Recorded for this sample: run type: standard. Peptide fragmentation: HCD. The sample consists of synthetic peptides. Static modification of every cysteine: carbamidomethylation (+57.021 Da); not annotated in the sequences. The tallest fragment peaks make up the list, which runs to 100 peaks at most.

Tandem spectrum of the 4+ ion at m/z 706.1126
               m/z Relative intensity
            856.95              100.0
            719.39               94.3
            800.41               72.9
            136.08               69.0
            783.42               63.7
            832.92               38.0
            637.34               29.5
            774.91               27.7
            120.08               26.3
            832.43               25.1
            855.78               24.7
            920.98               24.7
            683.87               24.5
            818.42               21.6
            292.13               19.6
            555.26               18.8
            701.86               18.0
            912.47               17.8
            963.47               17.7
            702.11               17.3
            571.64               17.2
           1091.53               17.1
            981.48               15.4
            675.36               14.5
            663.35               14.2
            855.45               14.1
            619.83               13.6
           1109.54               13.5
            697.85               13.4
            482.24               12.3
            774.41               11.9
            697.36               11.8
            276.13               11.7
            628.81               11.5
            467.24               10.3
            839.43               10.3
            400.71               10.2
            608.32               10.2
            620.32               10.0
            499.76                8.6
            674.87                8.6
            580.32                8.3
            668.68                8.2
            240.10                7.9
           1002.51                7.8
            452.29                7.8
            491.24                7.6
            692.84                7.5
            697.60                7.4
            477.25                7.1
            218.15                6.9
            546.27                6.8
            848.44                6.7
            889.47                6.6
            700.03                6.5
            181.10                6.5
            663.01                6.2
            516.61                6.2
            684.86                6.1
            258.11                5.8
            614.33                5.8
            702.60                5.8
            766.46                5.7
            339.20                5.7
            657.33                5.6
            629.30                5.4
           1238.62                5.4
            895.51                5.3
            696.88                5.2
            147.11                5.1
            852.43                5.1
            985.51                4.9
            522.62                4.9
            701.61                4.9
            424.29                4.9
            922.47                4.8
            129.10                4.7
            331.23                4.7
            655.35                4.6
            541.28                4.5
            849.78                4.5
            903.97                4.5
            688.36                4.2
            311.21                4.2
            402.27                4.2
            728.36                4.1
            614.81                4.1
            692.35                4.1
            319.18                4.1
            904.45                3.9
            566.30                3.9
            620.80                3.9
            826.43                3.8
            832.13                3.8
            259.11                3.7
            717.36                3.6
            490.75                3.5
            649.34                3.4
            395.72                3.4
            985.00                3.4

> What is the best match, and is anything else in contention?
EQARLGYYQFQAQETLEHNLALAK [secure]

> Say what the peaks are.
120.08 is immonium F; 129.10 is y1-H2O; 136.08 is immonium Y; 147.11 is y1; 218.15 is y2; 240.10 is b2-H2O; 258.11 is b2; 276.13 is int QF; 292.13 is int YQ; 319.18 is b6-H2O(2+); 331.23 is y3; 400.71 is b7-H2O(2+); 402.27 is y4; 467.24 is b4-H2O; 482.24 is b8-H2O(2+); 491.24 is b8(2+); 522.62 is y14(3+); 546.27 is b9-H2O(2+); 571.64 is y15(3+); 580.32 is b5-H2O; 614.33 is y16(3+); 628.81 is b10(2+); 637.34 is b6-H2O; 655.35 is b6; 668.68 is y17(3+); 674.87 is y12-H2O(2+); 675.36 is y12-NH3(2+); 683.87 is y12(2+); 692.84 is b11(2+); 701.61 is parent-H2O(4+); 701.86 is parent-NH3(4+); 702.11 is parent-NH3(4+) M+1; 719.39 is y13(2+); 728.36 is b12(2+); 766.46 is y7; 774.41 is y14-H2O(2+); 774.91 is y14-NH3(2+); 783.42 is y14(2+); 800.41 is b7-H2O; 818.42 is b7; 848.44 is y15-NH3(2+); 855.45 is y22(3+); 855.78 is y22(3+) M+1; 856.95 is y15(2+); 895.51 is y8; 912.47 is y16-NH3(2+); 920.98 is y16(2+); 963.47 is b8-H2O; 981.48 is b8; 1002.51 is y17(2+); 1091.53 is b9-H2O; 1109.54 is b9

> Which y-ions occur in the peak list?
y1, y2, y3, y4, y7, y8, y12, y13, y14, y15, y16, y17 and y22.

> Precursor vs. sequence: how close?
Compared with the calculated m/z (706.1121), the error amounts to +0.6 ppm.

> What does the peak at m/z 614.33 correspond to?
m/z 614.33 is due to y16(3+), that is, the last 16 residues (QFQAQETLEHNLALAK), charge 3+.